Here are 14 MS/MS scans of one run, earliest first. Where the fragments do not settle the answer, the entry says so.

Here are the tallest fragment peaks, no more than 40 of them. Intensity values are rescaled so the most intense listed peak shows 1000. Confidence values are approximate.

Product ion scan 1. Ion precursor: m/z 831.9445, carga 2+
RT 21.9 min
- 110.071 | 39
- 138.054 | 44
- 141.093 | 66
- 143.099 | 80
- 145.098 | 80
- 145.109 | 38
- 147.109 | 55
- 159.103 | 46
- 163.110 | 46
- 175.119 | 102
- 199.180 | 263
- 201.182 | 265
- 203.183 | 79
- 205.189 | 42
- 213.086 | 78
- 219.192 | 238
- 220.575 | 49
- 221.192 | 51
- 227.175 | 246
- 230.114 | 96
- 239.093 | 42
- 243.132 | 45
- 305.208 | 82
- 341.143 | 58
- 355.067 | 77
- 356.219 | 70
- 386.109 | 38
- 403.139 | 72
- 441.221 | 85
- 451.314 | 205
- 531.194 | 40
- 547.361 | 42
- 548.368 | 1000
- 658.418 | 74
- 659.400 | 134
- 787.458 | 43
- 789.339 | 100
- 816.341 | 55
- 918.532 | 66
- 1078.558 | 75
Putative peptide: LLETQC[Carbamidomethyl]NQQPK[iTRAQ8plex] (99%)
Precursor error: +1.9 ppm; Intensity explained: 55%; Cleavages seen: 6 of 10
Assignments: 451.314: y_1; 548.368: y_2; 918.532: y_5; 1078.558: y_6; 227.175: b_2; 356.219: b_3; 658.418: y_3-H2O; 659.400: y_3-NH3; 787.458: y_4-NH3; 199.180: a_2; 230.114: internal TQ; 243.132: internal LE; 403.139: internal QC[Carbamidomethyl]N; 531.194: internal QC[Carbamidomethyl]NQ

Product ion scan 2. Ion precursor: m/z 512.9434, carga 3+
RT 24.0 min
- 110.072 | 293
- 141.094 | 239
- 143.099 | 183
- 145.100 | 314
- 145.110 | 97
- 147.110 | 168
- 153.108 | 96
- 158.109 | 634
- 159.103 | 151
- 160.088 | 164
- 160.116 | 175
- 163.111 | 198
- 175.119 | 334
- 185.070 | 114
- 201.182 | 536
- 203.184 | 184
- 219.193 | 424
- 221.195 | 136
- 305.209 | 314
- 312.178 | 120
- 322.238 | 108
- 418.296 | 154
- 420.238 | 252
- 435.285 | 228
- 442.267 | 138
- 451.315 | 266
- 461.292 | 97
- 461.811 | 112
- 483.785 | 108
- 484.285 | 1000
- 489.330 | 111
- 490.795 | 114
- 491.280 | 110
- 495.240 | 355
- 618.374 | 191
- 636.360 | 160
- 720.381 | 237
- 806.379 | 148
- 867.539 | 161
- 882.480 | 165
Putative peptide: [iTRAQ8plex]-LAEINNHEHR (80%)
Assignments: 175.119: y_1; 312.178: y_2; 806.379: y_6; 418.296: b_1; 489.330: b_2; 618.374: b_3; 110.072: imm(H)

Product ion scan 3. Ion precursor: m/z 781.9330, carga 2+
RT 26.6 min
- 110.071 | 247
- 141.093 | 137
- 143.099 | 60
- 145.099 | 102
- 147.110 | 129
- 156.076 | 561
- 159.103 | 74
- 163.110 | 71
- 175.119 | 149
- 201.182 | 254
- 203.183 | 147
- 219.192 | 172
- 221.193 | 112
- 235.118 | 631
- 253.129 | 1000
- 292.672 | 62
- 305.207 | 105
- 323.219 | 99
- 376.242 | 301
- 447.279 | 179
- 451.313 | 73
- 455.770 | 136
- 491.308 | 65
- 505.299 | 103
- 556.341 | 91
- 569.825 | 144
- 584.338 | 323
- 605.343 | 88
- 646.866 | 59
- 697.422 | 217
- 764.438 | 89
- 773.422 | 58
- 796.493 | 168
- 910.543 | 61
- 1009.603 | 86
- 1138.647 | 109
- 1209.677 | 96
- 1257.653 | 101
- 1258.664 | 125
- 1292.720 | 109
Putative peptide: [iTRAQ8plex]-AELSQQAQLNR at M+1 (30%); alternatively [iTRAQ8plex]-SGRQAREAVER (5%)
Assignments for the leading candidate: 175.119: y_1; 376.242: b_1; 505.299: b_2

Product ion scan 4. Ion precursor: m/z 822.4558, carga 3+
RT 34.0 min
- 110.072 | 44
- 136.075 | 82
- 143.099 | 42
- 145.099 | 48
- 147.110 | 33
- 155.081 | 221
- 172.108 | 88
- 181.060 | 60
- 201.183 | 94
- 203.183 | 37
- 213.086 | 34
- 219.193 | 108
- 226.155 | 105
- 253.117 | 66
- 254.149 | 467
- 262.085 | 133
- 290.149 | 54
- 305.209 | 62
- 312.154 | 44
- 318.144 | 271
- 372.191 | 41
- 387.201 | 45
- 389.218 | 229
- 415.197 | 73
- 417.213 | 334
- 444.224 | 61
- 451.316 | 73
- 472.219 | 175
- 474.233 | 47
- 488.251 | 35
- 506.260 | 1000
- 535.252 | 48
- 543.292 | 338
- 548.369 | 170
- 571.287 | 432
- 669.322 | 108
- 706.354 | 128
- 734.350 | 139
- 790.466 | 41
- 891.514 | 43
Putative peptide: NM[Oxidation]VDELK[iTRAQ8plex]PDVITQNPK[iTRAQ8plex] (75%)
Assignments: 451.316: y_1; 548.369: y_2; 790.466: y_4; 891.514: y_5; 262.085: b_2; 305.209: whole tag

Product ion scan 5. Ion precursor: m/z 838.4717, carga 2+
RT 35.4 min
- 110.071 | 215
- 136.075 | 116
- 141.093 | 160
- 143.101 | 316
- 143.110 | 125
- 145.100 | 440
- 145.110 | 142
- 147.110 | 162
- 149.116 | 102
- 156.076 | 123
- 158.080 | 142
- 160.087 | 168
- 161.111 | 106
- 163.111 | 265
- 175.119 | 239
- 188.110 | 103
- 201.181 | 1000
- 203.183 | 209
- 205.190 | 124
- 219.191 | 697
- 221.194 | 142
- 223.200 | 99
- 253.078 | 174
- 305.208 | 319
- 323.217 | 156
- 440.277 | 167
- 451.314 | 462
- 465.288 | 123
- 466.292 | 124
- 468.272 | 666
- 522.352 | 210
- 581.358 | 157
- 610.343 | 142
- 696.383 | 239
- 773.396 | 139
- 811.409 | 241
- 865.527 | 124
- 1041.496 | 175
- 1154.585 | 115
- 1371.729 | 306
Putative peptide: [iTRAQ8plex]-YIN[Deamidated]DTEIAK[iTRAQ8plex] (99%)
Precursor error: -0.1 ppm; Intensity explained: 32%; Cleavages seen: 7 of 8; Protein: Flotillin-1 (C7M84_011035, A0A3R7PLU5)
Assignments: 451.314: y_1; 522.352: y_2; 865.527: y_5; 468.272: b_1; 581.358: b_2; 696.383: b_3; 811.409: b_4; 1041.496: b_6; 1154.585: b_7; 440.277: a_1; 136.075: imm(Y); 305.208: whole tag

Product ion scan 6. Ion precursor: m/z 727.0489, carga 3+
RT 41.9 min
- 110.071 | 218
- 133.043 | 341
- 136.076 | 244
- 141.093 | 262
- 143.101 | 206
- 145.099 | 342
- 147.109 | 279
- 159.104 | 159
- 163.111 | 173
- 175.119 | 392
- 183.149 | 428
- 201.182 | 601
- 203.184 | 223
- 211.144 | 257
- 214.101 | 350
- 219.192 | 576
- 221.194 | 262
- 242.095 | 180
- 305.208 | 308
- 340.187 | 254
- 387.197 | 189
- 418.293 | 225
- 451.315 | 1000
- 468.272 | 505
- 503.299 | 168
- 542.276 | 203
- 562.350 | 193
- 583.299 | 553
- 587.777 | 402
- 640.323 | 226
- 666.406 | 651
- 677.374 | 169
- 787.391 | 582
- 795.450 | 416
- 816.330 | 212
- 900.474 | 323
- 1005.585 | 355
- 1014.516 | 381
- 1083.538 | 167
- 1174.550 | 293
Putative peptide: [iTRAQ8plex]-YN[Deamidated]GFLNC[Carbamidomethyl]PLESQK[iTRAQ8plex] (99%)
Precursor error: +0.4 ppm; Intensity explained: 54%; Cleavages seen: 10 of 12; Protein: Putative receptor-type tyrosine-protein phosphatase S-like (C7M84_012136, A0A423SZL7)
Assignments: 451.315: y_1; 666.406: y_3; 795.450: y_4; 1005.585: y_6; 503.299: y_6(2+); 468.272: b_1; 583.299: b_2; 640.323: b_3; 787.391: b_4; 900.474: b_5; 1014.516: b_6; 1174.550: b_7; 562.350: y_2-NH3; 183.149: internal PL-CO; 211.144: internal PL; 340.187: internal PLE; 133.043: imm(C(cam)); 136.076: imm(Y)

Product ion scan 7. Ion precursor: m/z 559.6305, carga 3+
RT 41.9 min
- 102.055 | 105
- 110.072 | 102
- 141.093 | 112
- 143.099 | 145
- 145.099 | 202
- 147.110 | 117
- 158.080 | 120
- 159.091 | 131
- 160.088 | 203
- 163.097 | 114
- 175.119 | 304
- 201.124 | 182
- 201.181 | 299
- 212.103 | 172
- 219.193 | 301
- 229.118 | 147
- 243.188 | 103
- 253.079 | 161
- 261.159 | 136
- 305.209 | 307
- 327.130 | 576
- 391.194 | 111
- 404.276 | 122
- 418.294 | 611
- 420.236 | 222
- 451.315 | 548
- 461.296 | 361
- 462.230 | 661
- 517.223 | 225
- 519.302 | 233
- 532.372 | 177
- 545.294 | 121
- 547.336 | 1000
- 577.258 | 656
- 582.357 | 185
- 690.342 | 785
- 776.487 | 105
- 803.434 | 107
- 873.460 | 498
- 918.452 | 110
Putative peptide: [iTRAQ8plex]-LEPNDILDASER at M+1 (99%)
Intensity explained: 55%; Cleavages seen: 9 of 11; Protein: Adipocyte plasma membrane-associated protein (C7M84_014195, A0A3R7SMT7)
Assignments: 175.119: y_1; 391.194: y_3; 462.230: y_4; 577.258: y_5; 690.342: y_6; 803.434: y_7; 918.452: y_8; 418.294: b_1; 547.336: b_2; 873.460: b_5; 201.124: internal DI-CO; 212.103: internal PN; 229.118: internal DI; 327.130: internal PND; 102.055: imm(E)

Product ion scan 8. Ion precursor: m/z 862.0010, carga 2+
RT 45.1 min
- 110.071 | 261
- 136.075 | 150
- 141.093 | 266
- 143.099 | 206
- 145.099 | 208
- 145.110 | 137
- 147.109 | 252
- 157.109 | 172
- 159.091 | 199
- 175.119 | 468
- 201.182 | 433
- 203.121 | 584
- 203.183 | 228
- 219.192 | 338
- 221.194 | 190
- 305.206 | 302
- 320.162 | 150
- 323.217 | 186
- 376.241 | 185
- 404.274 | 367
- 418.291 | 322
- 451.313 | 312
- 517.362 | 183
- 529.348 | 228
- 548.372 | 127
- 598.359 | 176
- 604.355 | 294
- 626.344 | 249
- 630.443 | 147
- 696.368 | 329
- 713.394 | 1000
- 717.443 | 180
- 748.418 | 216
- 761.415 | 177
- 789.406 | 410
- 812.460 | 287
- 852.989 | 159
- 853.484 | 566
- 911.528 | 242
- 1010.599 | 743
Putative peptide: RTGAIVDVPVGEAILGR (85%)
Precursor error: +5.0 ppm; Intensity explained: 36%; Cleavages seen: 4 of 16
Assignments: 175.119: y_1; 529.348: y_5; 911.528: y_9; 1010.599: y_10; 713.394: b_7; 812.460: b_8; 157.109: y_1-H2O; 696.368: b_7-NH3; 852.989: prec-H2O(2+); 853.484: prec-NH3(2+)

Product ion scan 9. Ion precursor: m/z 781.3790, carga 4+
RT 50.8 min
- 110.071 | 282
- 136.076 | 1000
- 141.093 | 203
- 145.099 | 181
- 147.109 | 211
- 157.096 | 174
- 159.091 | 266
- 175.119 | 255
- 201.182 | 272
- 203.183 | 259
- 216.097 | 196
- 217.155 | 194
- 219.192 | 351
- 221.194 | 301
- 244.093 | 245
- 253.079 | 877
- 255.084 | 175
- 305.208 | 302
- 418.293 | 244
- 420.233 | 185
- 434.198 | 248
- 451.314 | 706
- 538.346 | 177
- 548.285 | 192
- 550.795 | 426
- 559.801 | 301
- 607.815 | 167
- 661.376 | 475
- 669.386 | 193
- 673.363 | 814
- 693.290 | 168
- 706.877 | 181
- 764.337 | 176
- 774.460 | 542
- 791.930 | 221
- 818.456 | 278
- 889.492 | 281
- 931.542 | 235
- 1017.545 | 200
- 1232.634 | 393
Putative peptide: [iTRAQ8plex]-IEN[Deamidated]GVLYLTNVDQSASGEYAC[Carbamidomethyl]VGSDR (70%)
Assignments: 175.119: y_1; 434.198: y_4; 693.290: y_6; 764.337: y_7; 418.293: b_1; 818.456: b_5; 931.542: b_6; 216.097: internal ASG; 136.076: imm(Y)

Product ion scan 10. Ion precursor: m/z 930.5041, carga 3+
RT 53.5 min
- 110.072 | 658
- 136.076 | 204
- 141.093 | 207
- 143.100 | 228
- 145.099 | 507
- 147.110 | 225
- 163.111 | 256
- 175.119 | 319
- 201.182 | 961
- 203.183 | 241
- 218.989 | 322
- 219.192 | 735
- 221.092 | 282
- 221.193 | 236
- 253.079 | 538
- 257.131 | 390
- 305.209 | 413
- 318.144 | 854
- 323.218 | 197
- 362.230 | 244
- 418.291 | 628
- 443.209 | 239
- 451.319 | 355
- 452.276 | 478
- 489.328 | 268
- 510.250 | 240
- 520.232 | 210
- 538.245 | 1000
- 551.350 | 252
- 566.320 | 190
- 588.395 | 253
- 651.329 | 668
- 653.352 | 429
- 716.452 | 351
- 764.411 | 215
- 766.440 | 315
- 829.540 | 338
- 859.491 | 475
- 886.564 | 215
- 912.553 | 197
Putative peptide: [iTRAQ8plex]-GEASK[iTRAQ8plex]GSTTSLGSTINSRPSSR at M+1 (35%)
Assignments: 175.119: y_1; 362.230: b_1

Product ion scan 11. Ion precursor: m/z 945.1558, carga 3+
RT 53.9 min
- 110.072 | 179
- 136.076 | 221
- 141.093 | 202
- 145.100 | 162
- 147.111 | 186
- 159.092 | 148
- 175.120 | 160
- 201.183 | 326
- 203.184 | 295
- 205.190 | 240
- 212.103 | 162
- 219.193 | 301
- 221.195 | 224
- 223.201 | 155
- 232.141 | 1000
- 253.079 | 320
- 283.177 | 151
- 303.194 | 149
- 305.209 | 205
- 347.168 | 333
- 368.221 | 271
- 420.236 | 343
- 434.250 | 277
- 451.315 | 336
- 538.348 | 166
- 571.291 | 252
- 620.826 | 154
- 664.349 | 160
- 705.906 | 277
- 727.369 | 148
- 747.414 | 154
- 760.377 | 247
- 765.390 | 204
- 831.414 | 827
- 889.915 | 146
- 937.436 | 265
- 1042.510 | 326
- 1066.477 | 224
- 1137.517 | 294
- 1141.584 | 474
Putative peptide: [iTRAQ8plex]-EYYAPGGVVSSGLLAEGDAFSLNGR (85%)
Precursor error: +7.7 ppm; Intensity explained: 37%; Cleavages seen: 7 of 24; Protein: Beta-galactosidase (C7M84_012111, A0A3R7PF85); Cleavage: one end was not made by the enzyme
Assignments: 175.120: y_1; 232.141: y_2; 434.250: b_1; 760.377: b_3; 831.414: b_4; 1042.510: b_7; 1141.584: b_8; 212.103: internal PGG; 136.076: imm(Y); 305.209: whole tag

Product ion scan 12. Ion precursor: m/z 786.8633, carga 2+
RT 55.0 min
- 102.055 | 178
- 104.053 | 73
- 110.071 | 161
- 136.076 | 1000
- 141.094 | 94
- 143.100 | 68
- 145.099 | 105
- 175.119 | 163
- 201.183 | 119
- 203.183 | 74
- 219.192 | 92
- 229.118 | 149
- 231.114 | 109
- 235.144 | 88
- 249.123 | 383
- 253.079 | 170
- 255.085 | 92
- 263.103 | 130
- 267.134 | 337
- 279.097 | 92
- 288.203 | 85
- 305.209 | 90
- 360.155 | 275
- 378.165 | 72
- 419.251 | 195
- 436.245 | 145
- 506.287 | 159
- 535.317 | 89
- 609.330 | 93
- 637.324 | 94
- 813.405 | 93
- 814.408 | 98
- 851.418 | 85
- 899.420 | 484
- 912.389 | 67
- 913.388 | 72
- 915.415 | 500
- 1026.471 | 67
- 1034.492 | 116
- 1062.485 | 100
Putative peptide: [iTRAQ8plex]-NSM[Oxidation]FDYVEFT (55%)
Assignments: 267.134: y_2; 419.251: b_1; 506.287: b_2; 915.415: b_5; 102.055: y_1-H2O; 249.123: y_2-H2O; 378.165: y_3-H2O; 851.418: b_5-CH4SO; 229.118: internal VE; 263.103: internal FD; 279.097: internal DY; 104.053: imm(M); 136.076: imm(Y)

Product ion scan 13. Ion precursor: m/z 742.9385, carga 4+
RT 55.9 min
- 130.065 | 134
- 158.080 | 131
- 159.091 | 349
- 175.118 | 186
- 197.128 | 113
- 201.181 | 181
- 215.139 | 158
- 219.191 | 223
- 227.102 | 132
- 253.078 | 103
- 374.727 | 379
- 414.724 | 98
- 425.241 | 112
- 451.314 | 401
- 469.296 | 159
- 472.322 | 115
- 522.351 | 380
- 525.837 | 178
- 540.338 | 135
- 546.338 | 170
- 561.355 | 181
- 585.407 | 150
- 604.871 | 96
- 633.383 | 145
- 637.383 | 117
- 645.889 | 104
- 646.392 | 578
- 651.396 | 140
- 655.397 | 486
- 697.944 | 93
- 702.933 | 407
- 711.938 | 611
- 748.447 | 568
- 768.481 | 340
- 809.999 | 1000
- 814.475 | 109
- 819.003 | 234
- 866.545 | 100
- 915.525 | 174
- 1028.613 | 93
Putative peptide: [iTRAQ8plex]-K[iTRAQ8plex]EAIASTIITIIEDNPEAK[iTRAQ8plex] (99%)
Precursor error: -0.4 ppm; Intensity explained: 71%; Cleavages seen: 13 of 18; Protein: Coatomer subunit gamma (C7M84_020386, A0A423SC55); Cleavage: one end was not made by the enzyme
Assignments: 451.314: y_1; 522.351: y_2; 651.396: y_3; 748.447: y_4; 374.727: y_4(2+); 866.545: b_2; 469.296: b_3(2+); 525.837: b_4(2+); 561.355: b_5(2+); 604.871: b_6(2+); 655.397: b_7(2+); 711.938: b_8(2+); 768.481: b_9(2+); 819.003: b_10(2+); 633.383: y_3-H2O; 646.392: b_7-H2O(2+); 702.933: b_8-H2O(2+); 809.999: b_10-H2O(2+); 197.128: internal TI-H2O; 215.139: internal TI; 227.102: internal PE

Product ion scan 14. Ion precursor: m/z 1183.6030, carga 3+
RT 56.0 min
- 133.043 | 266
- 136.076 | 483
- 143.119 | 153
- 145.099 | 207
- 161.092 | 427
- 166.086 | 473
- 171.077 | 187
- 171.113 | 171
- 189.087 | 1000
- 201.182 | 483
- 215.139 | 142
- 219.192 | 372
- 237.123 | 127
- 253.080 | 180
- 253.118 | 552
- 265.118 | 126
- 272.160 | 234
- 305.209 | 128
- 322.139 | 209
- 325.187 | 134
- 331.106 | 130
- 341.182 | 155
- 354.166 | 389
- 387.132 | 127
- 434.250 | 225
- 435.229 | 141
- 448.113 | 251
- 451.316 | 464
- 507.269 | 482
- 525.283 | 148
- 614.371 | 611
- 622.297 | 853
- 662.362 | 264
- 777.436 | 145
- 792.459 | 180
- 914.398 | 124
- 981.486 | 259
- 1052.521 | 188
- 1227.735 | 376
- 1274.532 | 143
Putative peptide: [iTRAQ8plex]-SDN[Deamidated]YEFETLFDALDNIEPPTRPLDK[iTRAQ8plex] (90%)
Precursor error: +1.5 ppm; Intensity explained: 33%; Cleavages seen: 6 of 24; Protein: Elongation factor 1-alpha (EF1a, G3EQI7)
Assignments: 451.316: y_1; 1227.735: y_8; 614.371: y_8(2+); 792.459: y_11(2+); 507.269: b_2; 622.297: b_3; 914.398: b_5; 1274.532: b_8-NH3; 136.076: imm(Y); 305.209: whole tag

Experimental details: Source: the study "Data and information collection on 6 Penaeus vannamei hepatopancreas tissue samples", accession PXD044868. Derived from Penaeus vannamei. Recorded for this sample: material: hepatopancreas; treatment: white spot syndrome virus infection; time: 12 h post infection. The proteins had been digested by trypsin. Data were collected on Q Exactive HF.